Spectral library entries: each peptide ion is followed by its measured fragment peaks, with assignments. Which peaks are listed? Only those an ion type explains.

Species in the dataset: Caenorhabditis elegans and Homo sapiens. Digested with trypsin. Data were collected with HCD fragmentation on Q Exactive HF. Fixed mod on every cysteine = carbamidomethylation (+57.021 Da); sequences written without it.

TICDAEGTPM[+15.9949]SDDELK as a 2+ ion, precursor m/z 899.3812
129.10,12 y1-H2O
130.09,9 y1-NH3
133.04,42 imm C(cam)
147.11,20 y1
187.14,100 a2
215.14,37 b2
260.20,14 y2
347.10,41 int. CDA
371.23,7 y3-H2O
389.24,9 y3
476.15,14 int. CDAE
504.27,10 y4
562.18,8 int. PM[+15.9949]SDD
706.32,22 y6
886.42,54 y8-CH4SO
950.41,71 y8
1044.48,14 y10-CH4SO
1108.47,33 y10
1237.52,10 y11
Reliability: 0.99

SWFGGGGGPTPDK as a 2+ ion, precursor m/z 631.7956
115.05,21 int. GG
120.08,52 imm F
129.10,29 y1-H2O
130.09,21 y1-NH3
147.11,37 y1
159.09,7 imm W
199.11,6 int. PT
213.09,6 int. PD
246.12,100 a2
262.14,8 y2
274.12,79 b2
359.19,32 y3
614.32,8 y6
728.36,7 y8
785.38,18 y9
842.40,51 y10
989.47,53 y11
Reliability: 0.99

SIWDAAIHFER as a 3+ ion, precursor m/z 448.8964
102.06,3 imm E
110.07,13 imm H
112.09,3 imm R-NH3
120.08,41 imm F
158.09,3 y1-NH3
159.09,48 imm W
173.13,100 a2
175.12,19 y1
187.07,5 int. DA
201.12,13 b2
258.11,7 int. DAA
285.13,3 int. HF
294.65,16 y4^2+
302.11,8 int. WD
304.16,3 y2
373.15,7 int. WDA
386.71,3 y6^2+
422.23,5 y7^2+
451.23,13 y3
479.74,4 y8^2+
564.27,13 y9-NH3^2+
588.29,23 y4
701.38,10 y5
772.42,9 y6
843.45,12 y7
958.48,8 y8
Reliability: 0.99

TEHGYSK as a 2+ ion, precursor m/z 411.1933
60.05,9 imm S
74.06,68 a1
84.05,17 imm E-H2O
84.08,86 imm K-NH3
102.06,17 imm E
110.07,70 imm H
129.10,70 y1-H2O
130.09,45 y1-NH3
136.08,7 imm Y
147.11,67 y1
195.09,37 int. HG
203.10,100 a2
213.09,6 b2-H2O
216.13,12 y2-H2O
231.10,25 b2
234.14,48 y2
287.14,7 y5-H2O^2+
296.15,58 y5^2+
350.14,9 b3-H2O
351.66,15 y6-H2O^2+
358.15,25 int. HGY
360.67,11 y6^2+
368.16,10 b3
397.21,8 y3
445.18,10 int. HGYS
454.23,26 y4
573.28,12 y5-H2O
591.29,47 y5
Reliability: 0.99